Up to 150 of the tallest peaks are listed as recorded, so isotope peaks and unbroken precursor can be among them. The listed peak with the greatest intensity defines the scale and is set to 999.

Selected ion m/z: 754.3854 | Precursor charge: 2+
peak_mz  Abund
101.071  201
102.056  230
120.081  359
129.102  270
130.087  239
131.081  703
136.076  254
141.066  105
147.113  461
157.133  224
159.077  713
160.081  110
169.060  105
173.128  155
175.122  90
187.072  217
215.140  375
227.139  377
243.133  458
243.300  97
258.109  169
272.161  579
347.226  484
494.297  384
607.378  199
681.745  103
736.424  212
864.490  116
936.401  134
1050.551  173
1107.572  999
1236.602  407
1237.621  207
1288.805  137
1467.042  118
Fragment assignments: y1 +K at 147.113 | y3 +SI at 347.226 | y4 +F at 494.297 | y5 +I at 607.378 | y6 +E at 736.424 | y7 +Q at 864.490 | y9 +GE at 1050.551 | y10 +G at 1107.572 | y11 +E at 1236.602 | b2 +SA at 159.077 | b3 +I at 272.161 | y1-H2O at 129.102 | y1-NH3 at 130.087 | b2-H2O at 141.066 | a2 at 131.081 | EG-H2O internal at 169.060 | EG internal at 187.072 | IE-CO internal at 215.140 | IE internal at 243.133 | EQ internal at 258.109 | imm. Q at 101.071 | imm. E at 102.056 | imm. F at 120.081 | b2 isotope at 160.081
Candidates, best first:
1. SAIEGGEQEIFSIK [99%]
Modifications: none
Elemental formula: C66H106N16O24
Monoisotopic mass: 1506.7566 Da
Precursor mass error: -0.2 ppm
Matched intensity: 81%
Bonds covered: 10 of 13
Observed mass: 1506.756 Da
Residues whose order the peaks leave open: S1-A2, G6-E7, S12-I13

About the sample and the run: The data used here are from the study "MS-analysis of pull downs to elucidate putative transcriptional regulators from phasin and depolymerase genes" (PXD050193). In terms of species, the sample is from Cupriavidus necator H16. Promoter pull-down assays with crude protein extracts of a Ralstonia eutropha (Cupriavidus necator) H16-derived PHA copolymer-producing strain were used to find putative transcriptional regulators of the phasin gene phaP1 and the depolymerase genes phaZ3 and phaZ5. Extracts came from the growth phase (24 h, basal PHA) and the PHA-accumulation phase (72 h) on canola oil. Sample conditions: strain: Re2058/pCB113 (derived from H16); material: promoter pull-down eluate from crude protein extract; medium: mineral salts medium with canola oil and urea; treatment: promoter DNA pull-down. Enzyme used for proteolysis: trypsin. Data acquired on Q Exactive HF. Fragments with a clear isotope pattern were recalculated as singly charged ions.